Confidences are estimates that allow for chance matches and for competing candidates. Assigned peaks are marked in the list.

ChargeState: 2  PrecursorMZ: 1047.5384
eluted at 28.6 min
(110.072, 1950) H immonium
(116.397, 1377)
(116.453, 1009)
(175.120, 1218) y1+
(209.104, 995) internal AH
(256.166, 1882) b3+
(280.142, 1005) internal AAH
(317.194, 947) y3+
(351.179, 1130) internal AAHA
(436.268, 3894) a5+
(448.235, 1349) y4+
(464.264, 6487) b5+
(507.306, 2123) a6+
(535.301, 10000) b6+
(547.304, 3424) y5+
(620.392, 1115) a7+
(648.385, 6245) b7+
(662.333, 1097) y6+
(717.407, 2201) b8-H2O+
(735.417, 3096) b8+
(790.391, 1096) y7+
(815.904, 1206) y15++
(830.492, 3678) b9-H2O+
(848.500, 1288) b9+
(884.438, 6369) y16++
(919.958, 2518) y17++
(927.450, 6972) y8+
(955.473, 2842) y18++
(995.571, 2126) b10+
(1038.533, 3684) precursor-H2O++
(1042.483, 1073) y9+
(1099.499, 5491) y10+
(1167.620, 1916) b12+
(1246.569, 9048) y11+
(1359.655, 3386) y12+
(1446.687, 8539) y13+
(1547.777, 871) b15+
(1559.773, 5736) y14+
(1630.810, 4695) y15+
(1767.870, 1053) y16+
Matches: {"AIAAHALSIFGDHQDVMAAR": 0.99}
Mods: none | Elemental formula: C91H144N28O27S | Matched intensity: 98% | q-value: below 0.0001 | Species: Nitratidesulfovibrio vulgaris | Measured neutral mass: 2093.062 Da | Order not shown by the fragments: A1-I2

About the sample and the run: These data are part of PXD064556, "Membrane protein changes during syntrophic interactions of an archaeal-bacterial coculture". Organisms in this study: Nitratidesulfovibrio vulgaris str. Hildenborough and Methanococcus maripaludis S2. Sample conditions: material: whole cells; medium: CCMA medium, anaerobic, 37 °C; time: stationary phase. Enzymatic digestion was performed using trypsin. The mass spectrometer used was Orbitrap Exploris 480, with HCD as the fragmentation method.